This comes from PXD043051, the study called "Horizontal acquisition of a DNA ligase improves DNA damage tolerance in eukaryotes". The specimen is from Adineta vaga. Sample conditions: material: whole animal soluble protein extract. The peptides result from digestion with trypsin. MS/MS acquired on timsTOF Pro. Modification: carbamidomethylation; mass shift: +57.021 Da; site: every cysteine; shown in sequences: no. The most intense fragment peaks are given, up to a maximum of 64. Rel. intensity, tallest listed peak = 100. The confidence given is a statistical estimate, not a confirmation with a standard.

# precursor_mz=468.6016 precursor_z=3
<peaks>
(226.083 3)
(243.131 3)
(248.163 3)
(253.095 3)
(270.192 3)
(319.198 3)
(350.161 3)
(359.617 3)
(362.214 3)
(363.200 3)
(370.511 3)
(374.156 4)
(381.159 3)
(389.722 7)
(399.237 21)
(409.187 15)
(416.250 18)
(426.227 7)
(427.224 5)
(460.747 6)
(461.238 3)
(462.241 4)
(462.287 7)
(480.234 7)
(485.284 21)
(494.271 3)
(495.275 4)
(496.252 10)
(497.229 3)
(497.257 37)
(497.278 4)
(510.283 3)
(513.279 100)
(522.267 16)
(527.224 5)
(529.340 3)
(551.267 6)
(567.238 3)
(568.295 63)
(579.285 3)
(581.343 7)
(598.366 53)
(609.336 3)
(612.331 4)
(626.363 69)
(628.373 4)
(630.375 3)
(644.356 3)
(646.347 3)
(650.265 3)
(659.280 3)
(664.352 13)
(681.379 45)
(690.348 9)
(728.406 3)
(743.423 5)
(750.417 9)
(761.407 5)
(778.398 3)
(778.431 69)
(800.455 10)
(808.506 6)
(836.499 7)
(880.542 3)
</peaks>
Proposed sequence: RLENIPLAAHNR (confidence 0.65); else RLENIPIAAHNR (confidence 0.35)
Precursor neutral mass: 1402.783 Da
Peaks accounted for for the first candidate: 426.23 (y3); 497.26 (y4); 568.30 (y5); 681.38 (y6); 778.43 (y7); 389.72 (y7(2+)); 270.19 (b2); 399.24 (b3); 513.28 (b4); 626.36 (b5); 362.21 (b6(2+)); 836.50 (b7); 409.19 (y3-17); 480.23 (y4-17); 551.27 (y5-17); 664.35 (y6-17); 761.41 (y7-17); 495.28 (b4-18); 496.25 (b4-17); 609.34 (b5-17); 485.28 (a4); 598.37 (a5); 808.51 (a7)